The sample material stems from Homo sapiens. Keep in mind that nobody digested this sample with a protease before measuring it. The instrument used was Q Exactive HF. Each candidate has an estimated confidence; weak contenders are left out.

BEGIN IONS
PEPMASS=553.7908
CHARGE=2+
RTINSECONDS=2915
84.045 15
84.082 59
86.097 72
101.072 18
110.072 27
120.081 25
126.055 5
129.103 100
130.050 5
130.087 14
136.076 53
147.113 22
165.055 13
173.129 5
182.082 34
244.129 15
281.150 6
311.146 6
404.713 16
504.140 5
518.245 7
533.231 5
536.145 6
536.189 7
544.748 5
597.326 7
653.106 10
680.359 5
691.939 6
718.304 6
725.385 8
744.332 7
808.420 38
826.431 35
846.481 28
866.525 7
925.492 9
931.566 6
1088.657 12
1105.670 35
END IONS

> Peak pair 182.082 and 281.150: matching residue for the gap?
Taking the difference yields 99.068, in agreement with valine (V), residue mass 99.068.

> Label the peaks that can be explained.
182.082 -> y1, 281.150 -> y2, 597.326 -> b5, 725.385 -> b6, 826.431 -> b7, 925.492 -> b8, 808.420 -> b7-H2O, 404.713 -> b7-H2O^2+, 84.045 -> imm E-H2O, 84.082 -> imm K-NH3, 86.097 -> imm L/I, 101.072 -> imm Q, 136.076 -> imm Y

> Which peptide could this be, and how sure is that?
- KPEEIQTVY - confident